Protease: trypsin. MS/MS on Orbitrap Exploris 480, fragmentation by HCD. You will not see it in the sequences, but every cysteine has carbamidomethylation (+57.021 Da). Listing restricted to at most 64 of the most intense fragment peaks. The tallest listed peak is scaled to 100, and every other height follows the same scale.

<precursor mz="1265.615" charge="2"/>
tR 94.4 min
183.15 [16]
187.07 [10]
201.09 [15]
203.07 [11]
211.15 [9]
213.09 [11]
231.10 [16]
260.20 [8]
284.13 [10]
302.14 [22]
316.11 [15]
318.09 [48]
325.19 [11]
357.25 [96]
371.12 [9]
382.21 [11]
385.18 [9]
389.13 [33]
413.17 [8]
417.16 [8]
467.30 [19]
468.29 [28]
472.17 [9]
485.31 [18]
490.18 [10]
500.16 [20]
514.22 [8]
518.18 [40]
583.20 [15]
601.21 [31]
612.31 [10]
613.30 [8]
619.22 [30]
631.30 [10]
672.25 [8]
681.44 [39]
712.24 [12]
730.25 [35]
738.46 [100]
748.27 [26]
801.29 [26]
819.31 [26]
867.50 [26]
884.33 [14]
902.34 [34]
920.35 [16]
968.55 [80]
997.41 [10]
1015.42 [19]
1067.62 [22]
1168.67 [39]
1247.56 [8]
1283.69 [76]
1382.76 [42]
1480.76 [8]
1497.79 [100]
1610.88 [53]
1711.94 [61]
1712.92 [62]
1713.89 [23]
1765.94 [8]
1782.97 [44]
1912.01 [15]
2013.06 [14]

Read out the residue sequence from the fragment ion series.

Precursor m/z = 1265.615, charge = 2+, neutral mass = 2529.215 Da.

Reading the y ions from the C-terminus, with water plus a proton (19.018) as the start:
y2 260.20: +241.18 = a gap that fits K + L/I (order open)
y3 357.25: +97.05 = P
y4 485.31: +128.06 = Q
y6 681.44: +196.13 = a gap that fits P + V (order open)
y7 738.46: +57.02 = G
y8 867.50: +129.04 = E
y9 968.55: +101.05 = T
y10 1067.62: +99.07 = V
y11 1168.67: +101.05 = T
y12 1283.69: +115.02 = D
y13 1382.76: +99.07 = V
y14 1497.79: +115.03 = D
y15 1610.88: +113.09 = L/I
y16 1711.94: +101.06 = T
y17 1782.97: +71.03 = A
y18 1912.01: +129.04 = E
y19 2013.06: +101.05 = T
Interval from the last y ion to the full peptide (MH+): 517.16 = a gap, left open

b ions: N-terminus first, starting mass one proton (1.007):
b2 203.07: +202.06 = a gap that fits A + M, or D + S (order open)
b3 318.09: +115.02 = D
b4 389.13: +71.04 = A
b5 518.18: +129.05 = E
b6 619.22: +101.04 = T
b7 748.27: +129.05 = E
b8 819.31: +71.04 = A
b9 920.35: +101.04 = T

Putting the steps together: (202.06 Da)DAETEATLDVDTVTEG(196.13 Da)QP(241.18 Da). This is not a full sequence. Mass does not tell L from I, so L stands for either.

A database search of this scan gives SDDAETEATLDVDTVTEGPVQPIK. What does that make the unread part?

The gap of 202.06 is SD, calculated 202.059.
The gap of 196.13 is PV, calculated 196.121.
The gap of 241.18 is IK, calculated 241.179.
Its calculated mass is 2529.197 Da, and the precursor gives 2529.215.

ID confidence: high, 99%
Explained peaks: 183.15 PI-CO internal, 187.07 DA internal, 201.09 AE internal, 203.07 b2, 211.15 PI internal, 213.09 ET-H2O internal, 231.10 ET internal, 260.20 y2, 284.13 EGP internal, 302.14 AET internal, 316.11 DAE internal, 318.09 b3, 325.19 PVQ internal, 357.25 y3, 371.12 b4-H2O, 382.21 GPVQ internal, 389.13 b4, 417.16 DAET internal, 467.30 y4-H2O, 468.29 y4-NH3, 485.31 y4, 490.18 a5, 500.16 b5-H2O, 518.18 b5, 601.21 b6-H2O, 619.22 b6, 681.44 y6, 730.25 b7-H2O, 738.46 y7, 748.27 b7, 801.29 b8-H2O, 819.31 b8, 867.50 y8, 902.34 b9-H2O, 920.35 b9, 968.55 y9, 1015.42 b10-H2O, 1067.62 y10, 1168.67 y11, 1283.69 y12, 1382.76 y13, 1480.76 y14-NH3, 1497.79 y14, 1610.88 y15, 1711.94 y16, 1765.94 y17-NH3, 1782.97 y17, 1912.01 y18, 2013.06 y19